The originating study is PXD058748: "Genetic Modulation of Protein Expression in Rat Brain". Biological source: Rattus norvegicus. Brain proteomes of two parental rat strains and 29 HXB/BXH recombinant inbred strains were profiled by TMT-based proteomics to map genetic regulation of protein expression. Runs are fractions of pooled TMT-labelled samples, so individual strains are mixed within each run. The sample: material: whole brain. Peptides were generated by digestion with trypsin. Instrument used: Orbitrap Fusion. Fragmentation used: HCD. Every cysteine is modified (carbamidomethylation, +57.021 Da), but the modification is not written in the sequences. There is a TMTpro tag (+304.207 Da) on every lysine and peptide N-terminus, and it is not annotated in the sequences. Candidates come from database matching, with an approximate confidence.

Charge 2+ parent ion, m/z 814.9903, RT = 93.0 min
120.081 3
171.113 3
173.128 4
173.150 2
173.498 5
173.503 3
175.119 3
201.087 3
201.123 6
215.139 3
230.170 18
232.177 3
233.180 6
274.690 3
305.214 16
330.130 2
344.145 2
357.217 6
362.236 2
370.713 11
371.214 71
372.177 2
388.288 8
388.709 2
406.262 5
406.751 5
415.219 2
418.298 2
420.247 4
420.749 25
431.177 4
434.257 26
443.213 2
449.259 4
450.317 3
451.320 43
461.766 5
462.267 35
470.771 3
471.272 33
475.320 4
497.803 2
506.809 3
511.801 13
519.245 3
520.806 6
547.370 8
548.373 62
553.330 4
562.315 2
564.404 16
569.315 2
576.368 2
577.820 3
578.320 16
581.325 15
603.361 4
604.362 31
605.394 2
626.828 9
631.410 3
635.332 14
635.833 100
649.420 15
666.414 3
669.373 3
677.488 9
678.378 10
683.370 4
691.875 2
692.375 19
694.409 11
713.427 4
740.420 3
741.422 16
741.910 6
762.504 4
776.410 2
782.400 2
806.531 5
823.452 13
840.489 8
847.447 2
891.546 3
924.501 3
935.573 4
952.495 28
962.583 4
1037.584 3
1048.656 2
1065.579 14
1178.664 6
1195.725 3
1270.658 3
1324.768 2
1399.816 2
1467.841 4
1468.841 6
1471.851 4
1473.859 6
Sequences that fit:
  EFLEEIIK	weak, 50%
  EFLEELLK	weak, 50%
Mass alone cannot separate the I and L versions.
Neutral mass: 1627.966 Da
What each peak is for the first candidate: 451.320 [y1], 564.404 [y2], 677.488 [y3], 806.531 [y4], 935.573 [y5], 1048.656 [y6], 1195.725 [y7], 434.257 [b1], 581.325 [b2], 694.409 [b3], 823.452 [b4], 952.495 [b5], 1065.579 [b6], 1178.664 [b7], 406.262 [a1], 553.330 [a2], 666.414 [a3], 924.501 [a5], 1037.584 [a6], 372.177 [internal-LEE], 519.245 [internal-FLEE], 120.081 [immonium F], 305.214 [cleaved tag]
Likely interfering peptide: GLEHVTVDDLVAEITPK, 3+, precursor 815.47. Ions: 475.320 [b2], 548.373 [y2], 604.362 [b3], 649.420 [y3], 741.422 [b4], 762.504 [y4], 840.489 [b5], 891.546 [y5], 962.583 [y6], 1270.658 [b9]